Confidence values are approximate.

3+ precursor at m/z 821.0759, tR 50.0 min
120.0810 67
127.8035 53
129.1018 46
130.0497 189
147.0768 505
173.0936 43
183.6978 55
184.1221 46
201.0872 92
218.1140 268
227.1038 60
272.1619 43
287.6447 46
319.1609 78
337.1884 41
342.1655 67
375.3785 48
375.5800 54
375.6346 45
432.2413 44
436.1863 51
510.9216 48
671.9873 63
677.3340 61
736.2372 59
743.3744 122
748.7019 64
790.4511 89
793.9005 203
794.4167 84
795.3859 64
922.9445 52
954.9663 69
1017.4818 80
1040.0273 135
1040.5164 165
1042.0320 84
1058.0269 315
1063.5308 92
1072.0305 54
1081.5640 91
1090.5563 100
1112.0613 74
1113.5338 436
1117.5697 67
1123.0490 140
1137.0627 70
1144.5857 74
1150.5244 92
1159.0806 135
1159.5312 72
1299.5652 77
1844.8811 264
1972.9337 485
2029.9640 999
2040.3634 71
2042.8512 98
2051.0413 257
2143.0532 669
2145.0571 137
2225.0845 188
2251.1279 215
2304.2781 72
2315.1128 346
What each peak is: [(2029.96, "b(17)"), (2143.05, "b(18)"), (147.08, "y(1)"), (1972.93, "b(16)"), (1113.53, "b(19)-H2O++"), (2315.11, "b(20)"), (218.11, "y(2)"), (1844.88, "b(15)"), (2251.13, "b(20)-CH4SO"), (793.90, "b(13)++"), (130.05, "y(1)-NH3"), (201.09, "y(2)-NH3"), (319.16, "y(3)"), (1072.03, "b(18)++"), (922.94, "b(15)++"), (432.24, "y(4)"), (173.09, "internal-TA"), (272.16, "internal-GLT")]
Putative peptide: [Acetyl]-M[Oxidation]EKLRRVLSGQDDEEQGLTAQ [90%]
Modified residues: acetylation on the N-terminus and oxidation on M1 | Elemental formula: C100H169N31O39S | Mass error: +5.8 ppm | Intensity explained: 55% | Bonds covered: 7 of 20 | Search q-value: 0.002 | Precursor neutral mass: 2460.206 Da | Stretches of unproven order: M1-D13

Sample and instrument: Species of origin: Homo sapiens. Cell pellets lysed in IGEPAL buffer; serial immunoaffinity capture (BB7.2 then W6/32); acid elution, 5 kDa filter, C18 desalting, iRT spike; nanoLC-MS/MS on Q Exactive Plus, DDA, HCD. Recorded for this sample: strain: SU-DIPG35; material: cultured cells; health: diffuse intrinsic pontine glioma; medium: tumor stem medium; extract: HLA-A2 peptide pull-down (BB7.2); method: Q Exactive Plus, nanoLC-MS/MS DDA. The peptides under study were measured in the absence of a protease digestion step.